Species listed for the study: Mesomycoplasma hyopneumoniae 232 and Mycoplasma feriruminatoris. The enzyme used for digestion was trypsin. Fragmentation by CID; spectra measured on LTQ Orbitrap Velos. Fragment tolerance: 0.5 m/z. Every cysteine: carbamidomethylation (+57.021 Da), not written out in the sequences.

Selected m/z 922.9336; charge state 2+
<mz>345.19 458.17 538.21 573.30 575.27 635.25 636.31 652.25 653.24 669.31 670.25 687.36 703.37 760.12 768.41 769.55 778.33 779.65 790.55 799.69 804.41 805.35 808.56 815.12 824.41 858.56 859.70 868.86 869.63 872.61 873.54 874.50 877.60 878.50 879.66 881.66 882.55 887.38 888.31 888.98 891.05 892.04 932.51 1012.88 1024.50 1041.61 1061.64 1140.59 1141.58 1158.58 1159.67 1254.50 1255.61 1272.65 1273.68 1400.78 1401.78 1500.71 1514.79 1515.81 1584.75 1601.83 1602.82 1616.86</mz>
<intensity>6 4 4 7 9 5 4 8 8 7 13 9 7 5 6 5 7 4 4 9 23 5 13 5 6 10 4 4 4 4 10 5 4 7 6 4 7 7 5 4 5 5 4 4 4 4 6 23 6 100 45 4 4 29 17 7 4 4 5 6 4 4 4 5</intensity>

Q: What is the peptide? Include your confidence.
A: TQTNQNPEQTQTETPK, probability 99%

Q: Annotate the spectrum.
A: {"1158.58": "y10+", "1159.67": "y10+ isotope", "1272.65": "y11+", "804.41": "y7+", "1140.59": "y10-H2O+", "1273.68": "y11+ isotope", "670.25": "b6-NH3+", "808.56": "y14++", "687.36": "b6+", "575.27": "y5+", "799.69": "y14-H2O++", "1400.78": "y12+", "703.37": "y6+", "669.31": "b6-H2O+", "573.30": "b5+", "1061.64": "y9+", "345.19": "y3+", "805.35": "y7+ isotope", "1514.79": "y13+", "872.61": "y15++", "932.51": "y8+", "1500.71": "b13+", "1041.61": "b9+", "1602.82": "b14+ isotope", "1584.75": "b14-NH3+", "1601.83": "b14+", "1401.78": "y12+ isotope", "1024.50": "b9-NH3+"}

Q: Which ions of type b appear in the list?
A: b5, b6, b9, b13 and b14.

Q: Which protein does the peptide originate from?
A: Immunoglobulin-blocking virulence protein (mhp639, Q5ZZR8, Mesomycoplasma hyopneumoniae), residues 122 to 137.